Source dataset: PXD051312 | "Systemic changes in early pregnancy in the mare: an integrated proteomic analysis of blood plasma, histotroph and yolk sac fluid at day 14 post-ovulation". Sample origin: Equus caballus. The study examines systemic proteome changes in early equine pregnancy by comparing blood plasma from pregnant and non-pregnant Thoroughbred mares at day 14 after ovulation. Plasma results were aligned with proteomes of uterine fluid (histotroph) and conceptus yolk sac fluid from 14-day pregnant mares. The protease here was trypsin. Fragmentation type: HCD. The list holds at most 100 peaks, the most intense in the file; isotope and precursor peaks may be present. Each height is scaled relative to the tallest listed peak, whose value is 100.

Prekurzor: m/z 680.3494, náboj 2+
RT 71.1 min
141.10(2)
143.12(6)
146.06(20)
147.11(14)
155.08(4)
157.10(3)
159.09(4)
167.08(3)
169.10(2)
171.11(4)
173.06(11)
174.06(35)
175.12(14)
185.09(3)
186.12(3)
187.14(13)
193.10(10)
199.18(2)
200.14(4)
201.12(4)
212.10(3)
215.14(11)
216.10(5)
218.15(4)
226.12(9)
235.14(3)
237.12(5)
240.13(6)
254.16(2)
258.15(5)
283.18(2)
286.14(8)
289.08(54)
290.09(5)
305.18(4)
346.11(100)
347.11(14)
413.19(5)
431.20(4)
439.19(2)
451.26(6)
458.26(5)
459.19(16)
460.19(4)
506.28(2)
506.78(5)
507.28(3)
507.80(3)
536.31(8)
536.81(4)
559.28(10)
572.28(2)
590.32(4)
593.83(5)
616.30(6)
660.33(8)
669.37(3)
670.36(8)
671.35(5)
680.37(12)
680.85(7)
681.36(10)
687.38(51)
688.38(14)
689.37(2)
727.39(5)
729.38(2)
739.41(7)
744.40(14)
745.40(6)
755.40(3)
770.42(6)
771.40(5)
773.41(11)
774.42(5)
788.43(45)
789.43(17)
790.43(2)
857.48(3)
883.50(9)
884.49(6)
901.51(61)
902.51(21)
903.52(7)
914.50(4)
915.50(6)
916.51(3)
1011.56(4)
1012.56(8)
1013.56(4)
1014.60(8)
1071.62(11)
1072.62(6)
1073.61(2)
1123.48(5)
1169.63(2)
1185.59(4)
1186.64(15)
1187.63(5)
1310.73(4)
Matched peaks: y1 at 147.11; y2 at 218.15; y3 at 305.18; y5 at 590.32; y6 at 687.38; y7 at 788.43; y8 at 901.51; y8^2 at 451.26; y9 at 1014.60; y9^2 at 507.80; y10 at 1071.62; y10^2 at 536.31; y11 at 1186.64; y11^2 at 593.83; b1 at 174.06; b2 at 289.08; b3 at 346.11; b4 at 459.19; y2-H2O at 200.14; y2-NH3 at 201.12; y6-H2O at 669.37; y6-NH3 at 670.36; y7-H2O at 770.42; y7-NH3 at 771.40; y8-H2O at 883.50; a1 at 146.06; a4 at 431.20; precursor-H2O^2 at 671.35; GL-CO internal at 143.12; GL internal at 171.11; DG internal at 173.06; LT-CO internal at 187.14; LT internal at 215.14; PR internal at 254.16; DGL internal at 286.14; b2 iso1 at 290.09; b3 iso1 at 347.11; b4 iso1 at 460.19; y10^2 iso1 at 536.81; y6 iso1 at 688.38; y7 iso1 at 789.43; y7 iso2 at 790.43; y8 iso1 at 902.51; y8 iso2 at 903.52; y10 iso1 at 1072.62; y10 iso2 at 1073.61
Potential peptides:
- (ac)-MDGLLTPRESAK - high, 99%
Molecular formula: C57H98N16O20S | Theoretical neutral mass: 1358.6864 Da | Precursor error: -1.6 ppm | Matched intensity: 70% | Cleavages seen: 10 of 11 | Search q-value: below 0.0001 | Protein: Queuosine 5'-phosphate N-glycosylase/hydrolase (QNG1, F6QKJ2) | Protein positions: 1-12 | Residues whose order the peaks leave open: R8-E9